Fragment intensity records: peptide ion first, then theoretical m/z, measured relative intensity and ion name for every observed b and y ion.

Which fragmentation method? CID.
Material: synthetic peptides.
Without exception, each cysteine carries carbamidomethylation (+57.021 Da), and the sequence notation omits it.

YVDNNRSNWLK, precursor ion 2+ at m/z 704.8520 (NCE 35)
• [260.197, 16] = y2
• [263.139, 8] = b2
• [324.179, 1] = y5^2
• [378.166, 6] = b3
• [381.680, 1] = b6^2
• [402.230, 1] = y6^2
• [425.196, 1] = b7^2
• [446.276, 15] = y3
• [459.251, 2] = y7^2
• [492.209, 3] = b4
• [516.273, 100] = y8^2
• [560.319, 9] = y4
• [573.786, 68] = y9^2
• [575.257, 35] = b9^2
• [606.252, 3] = b5
• [623.320, 45] = y10^2
• [631.799, 11] = b10^2
• [647.351, 14] = y5
• [762.353, 15] = b6
• [803.452, 7] = y6
• [849.385, 9] = b7
• [917.495, 9] = y7
• [963.428, 44] = b8
• [1031.538, 12] = y8
• [1146.565, 39] = y9
• [1149.507, 74] = b9
• [1245.633, 8] = y10
• [1262.591, 93] = b10

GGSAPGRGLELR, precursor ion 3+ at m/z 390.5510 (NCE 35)
• [115.050, 1] = b2
• [175.119, 1] = y1
• [202.082, 1] = b3
• [209.126, 1] = y3^2
• [265.668, 1] = y4^2
• [273.119, 6] = b4
• [288.203, 2] = y2
• [292.151, 1] = b7^2
• [294.179, 1] = y5^2
• [320.662, 1] = b8^2
• [377.204, 1] = b9^2
• [400.741, 2] = y7^2
• [417.246, 1] = y3
• [427.194, 1] = b6
• [441.725, 1] = b10^2
• [449.267, 100] = y8^2
• [484.785, 7] = y9^2
• [498.267, 1] = b11^2
• [528.301, 10] = y10^2
• [530.330, 1] = y4
• [556.812, 1] = y11^2
• [583.295, 1] = b7
• [587.351, 1] = y5
• [640.316, 1] = b8
• [800.474, 1] = y7

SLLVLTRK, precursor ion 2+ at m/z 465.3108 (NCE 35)
• [147.113, 2] = y1
• [201.123, 38] = b2
• [259.176, 1] = y4^2
• [303.214, 6] = y2
• [308.711, 2] = y5^2
• [314.207, 53] = b3
• [365.253, 100] = y6^2
• [392.258, 1] = b7^2
• [404.262, 33] = y3
• [413.276, 20] = b4
• [421.795, 8] = y7^2
• [517.346, 100] = y4
• [526.360, 4] = b5
• [616.414, 97] = y5
• [627.408, 1] = b6
• [729.498, 55] = y6
• [783.509, 16] = b7
• [842.582, 1] = y7